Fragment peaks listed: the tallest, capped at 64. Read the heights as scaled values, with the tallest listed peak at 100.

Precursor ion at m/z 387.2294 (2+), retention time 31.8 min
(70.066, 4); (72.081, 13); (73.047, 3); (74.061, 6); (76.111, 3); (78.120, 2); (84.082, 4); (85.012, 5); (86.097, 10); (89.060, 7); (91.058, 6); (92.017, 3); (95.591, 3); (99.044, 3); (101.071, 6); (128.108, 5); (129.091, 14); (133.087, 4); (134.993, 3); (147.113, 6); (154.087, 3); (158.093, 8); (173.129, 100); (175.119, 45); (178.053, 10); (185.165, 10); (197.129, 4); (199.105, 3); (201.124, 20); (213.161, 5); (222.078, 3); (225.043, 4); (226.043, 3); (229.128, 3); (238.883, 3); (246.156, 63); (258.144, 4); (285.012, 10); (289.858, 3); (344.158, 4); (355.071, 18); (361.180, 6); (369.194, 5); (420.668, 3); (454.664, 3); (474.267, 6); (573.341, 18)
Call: TVVIDAR (prob. 99%)
Formula: C33H60N10O11; Calculated monoisotopic mass: 772.4443 Da; Backbone bonds with an ion: 5 of 6; Taxon: Streptococcus pneumoniae; Observed mass: 772.444 Da
Identified fragments: 175.119 = y1 | 246.156 = y2 | 361.180 = y3 | 474.267 = y4 | 573.341 = y5 | 201.124 = b2 | 158.093 = y1-17 | 229.128 = y2-17 | 344.158 = y3-17 | 74.061 = a1 | 173.129 = a2 | 185.165 = int. VI-28 | 213.161 = int. VI | 72.081 = immonium V | 86.097 = immonium L/I

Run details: The sample originates from Streptococcus pneumoniae TIGR4. Sample conditions: strain: TIGR4; material: purified 70S ribosome; extract: in-gel trypsin digest, three gel slices. Digest: trypsin. Instrument used: Q Exactive HF.